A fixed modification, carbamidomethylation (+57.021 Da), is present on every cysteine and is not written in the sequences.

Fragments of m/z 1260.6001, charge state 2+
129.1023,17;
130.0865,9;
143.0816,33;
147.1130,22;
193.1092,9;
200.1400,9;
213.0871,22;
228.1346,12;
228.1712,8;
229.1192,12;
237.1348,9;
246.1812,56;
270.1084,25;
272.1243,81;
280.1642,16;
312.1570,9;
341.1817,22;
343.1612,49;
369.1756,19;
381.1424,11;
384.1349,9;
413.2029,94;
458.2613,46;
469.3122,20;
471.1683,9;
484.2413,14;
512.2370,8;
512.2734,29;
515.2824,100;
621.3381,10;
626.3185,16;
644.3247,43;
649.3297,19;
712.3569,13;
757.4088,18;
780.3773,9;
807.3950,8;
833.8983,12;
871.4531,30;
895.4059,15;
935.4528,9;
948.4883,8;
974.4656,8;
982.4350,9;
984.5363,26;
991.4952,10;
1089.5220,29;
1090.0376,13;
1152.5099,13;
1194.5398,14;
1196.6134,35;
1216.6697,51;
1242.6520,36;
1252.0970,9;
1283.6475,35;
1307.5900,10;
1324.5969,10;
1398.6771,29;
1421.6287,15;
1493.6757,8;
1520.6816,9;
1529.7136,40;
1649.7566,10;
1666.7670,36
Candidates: {"[+43.0058]-VEAPSLDVHMDSPDINIEGPDVK": "high"}
Mods: carbamylation on the N-terminus
Elemental formula: C107H170N28O40S
Calculated mass: 2519.1850 Da
Error: +0.3 ppm
From protein: Neuroblast differentiation-associated protein AHNAK (AHNAK, Q09666)
Neutral mass: 2519.186 Da
Residues the ladder does not order: P4-V8, P20-D21
Ion assignments:
129.1023,17 (y1-H2O);
130.0865,9 (y1-NH3);
143.0816,33 (b1);
147.1130,22 (y1);
193.1092,9 (none);
200.1400,9 (int. IN-CO);
213.0871,22 (int. PD);
228.1346,12 (int. IN);
228.1712,8 (y2-H2O);
229.1192,12 (int. LD);
237.1348,9 (int. VH);
246.1812,56 (y2);
270.1084,25 (int. GPD);
272.1243,81 (b2);
280.1642,16 (none);
312.1570,9 (int. PDV);
341.1817,22 (none);
343.1612,49 (b3);
369.1756,19 (int. GPDV);
381.1424,11 (none);
384.1349,9 (int. HMD);
413.2029,94 (int. PSLD);
458.2613,46 (y4);
469.3122,20 (none);
471.1683,9 (int. HMDS);
484.2413,14 (none);
512.2370,8 (none);
512.2734,29 (int. PSLDV);
515.2824,100 (y5);
621.3381,10 (none);
626.3185,16 (y6-H2O);
644.3247,43 (y6);
649.3297,19 (int. PSLDVH);
712.3569,13 (none);
757.4088,18 (y7);
780.3773,9 (none);
807.3950,8 (none);
833.8983,12 (y15 2+);
871.4531,30 (y8);
895.4059,15 (none);
935.4528,9 (none);
948.4883,8 (none);
974.4656,8 (none);
982.4350,9 (none);
984.5363,26 (y9);
991.4952,10 (none);
1089.5220,29 (y20 2+);
1090.0376,13 (none);
1152.5099,13 (none);
1194.5398,14 (none);
1196.6134,35 (y11);
1216.6697,51 (none);
1242.6520,36 (none);
1252.0970,9 (prec-NH3 2+);
1283.6475,35 (y12);
1307.5900,10 (none);
1324.5969,10 (none);
1398.6771,29 (y13);
1421.6287,15 (b13);
1493.6757,8 (none);
1520.6816,9 (none);
1529.7136,40 (y14);
1649.7566,10 (b15);
1666.7670,36 (y15)

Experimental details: The sample is from Homo sapiens. Proteins were proteolysed with trypsin. Ions fragmented via HCD.